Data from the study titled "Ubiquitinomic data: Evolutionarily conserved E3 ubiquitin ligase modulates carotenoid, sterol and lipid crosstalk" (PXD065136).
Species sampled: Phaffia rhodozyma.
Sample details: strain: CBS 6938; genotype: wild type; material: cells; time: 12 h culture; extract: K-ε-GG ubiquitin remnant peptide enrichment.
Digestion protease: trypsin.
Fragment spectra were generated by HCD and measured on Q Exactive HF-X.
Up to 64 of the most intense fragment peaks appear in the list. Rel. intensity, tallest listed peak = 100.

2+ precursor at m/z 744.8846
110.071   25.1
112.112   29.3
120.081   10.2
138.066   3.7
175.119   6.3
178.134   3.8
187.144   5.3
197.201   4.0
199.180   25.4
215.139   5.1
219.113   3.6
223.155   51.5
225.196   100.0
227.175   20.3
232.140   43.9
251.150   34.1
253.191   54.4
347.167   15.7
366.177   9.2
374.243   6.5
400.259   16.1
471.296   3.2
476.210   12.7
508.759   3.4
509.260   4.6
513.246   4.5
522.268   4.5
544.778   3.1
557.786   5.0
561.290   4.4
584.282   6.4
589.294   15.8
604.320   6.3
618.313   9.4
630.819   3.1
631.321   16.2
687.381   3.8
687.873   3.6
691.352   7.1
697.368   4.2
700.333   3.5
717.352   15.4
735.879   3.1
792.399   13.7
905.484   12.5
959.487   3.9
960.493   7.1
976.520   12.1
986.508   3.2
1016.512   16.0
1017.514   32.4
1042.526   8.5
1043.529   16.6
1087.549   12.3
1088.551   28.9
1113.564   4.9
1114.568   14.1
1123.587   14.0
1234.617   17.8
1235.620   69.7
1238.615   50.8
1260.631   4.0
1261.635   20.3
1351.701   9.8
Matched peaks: 175.119 = y1 +R; 604.320 = y6; 691.352 = y7 +S; 792.399 = y8 +T; 905.484 = y9 +L; 976.520 = y10 +A; 1123.587 = y11 +F; 1238.615 = y12 +D; 1351.701 = y13 +I; 251.150 = b2 +HI; 366.177 = b3 +D; 513.246 = b4 +F; 584.282 = b5 +A; 697.368 = b6 +L; 959.487 = y10-NH3; 223.155 = a2; 735.879 = p-H2O++; 110.071 = imm. H; 120.081 = imm. F
Ranking:
- HIDFALTSPFGGAR - 99%
Modifications: none
Monoisotopic mass: 1487.7521 Da
Precursor error: +1.7 ppm
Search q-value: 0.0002
From protein: 40s ribosomal protein s9 (A0A0F7SN08)
Position in protein: 155-168
Residues the ladder does not order: P9-A13